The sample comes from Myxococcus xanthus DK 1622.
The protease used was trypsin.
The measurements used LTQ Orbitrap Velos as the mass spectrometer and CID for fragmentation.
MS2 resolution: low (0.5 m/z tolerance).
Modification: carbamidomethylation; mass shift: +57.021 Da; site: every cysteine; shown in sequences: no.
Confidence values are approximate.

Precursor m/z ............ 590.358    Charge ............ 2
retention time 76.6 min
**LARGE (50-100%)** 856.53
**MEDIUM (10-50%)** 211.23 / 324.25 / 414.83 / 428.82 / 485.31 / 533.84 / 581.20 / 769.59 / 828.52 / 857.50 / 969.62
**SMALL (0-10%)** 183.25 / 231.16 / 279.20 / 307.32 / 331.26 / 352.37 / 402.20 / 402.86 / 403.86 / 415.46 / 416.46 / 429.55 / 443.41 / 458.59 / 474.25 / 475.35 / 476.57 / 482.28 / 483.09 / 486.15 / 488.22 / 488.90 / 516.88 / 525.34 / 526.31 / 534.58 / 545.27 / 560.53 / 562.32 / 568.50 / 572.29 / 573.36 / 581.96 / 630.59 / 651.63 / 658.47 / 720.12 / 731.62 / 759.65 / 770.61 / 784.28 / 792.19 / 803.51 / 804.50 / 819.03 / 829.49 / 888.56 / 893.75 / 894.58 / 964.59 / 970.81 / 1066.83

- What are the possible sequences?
  - IPLPTLEAVAR | 99%

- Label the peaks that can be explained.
  545.27 y5, 658.47 y6 +L, 856.53 y8 +PT, 428.82 y8++, 969.62 y9 +L, 485.31 y9++, 533.84 y10++ +P, 211.23 b2 +IP, 324.25 b3 +L, 183.25 a2, 581.20 precursor-H2O++, 857.50 y8 M+1, 970.81 y9 M+1

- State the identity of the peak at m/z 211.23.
  m/z 211.23 = b2; the first 2 residues (IP), charge 1+.

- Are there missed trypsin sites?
  No, none.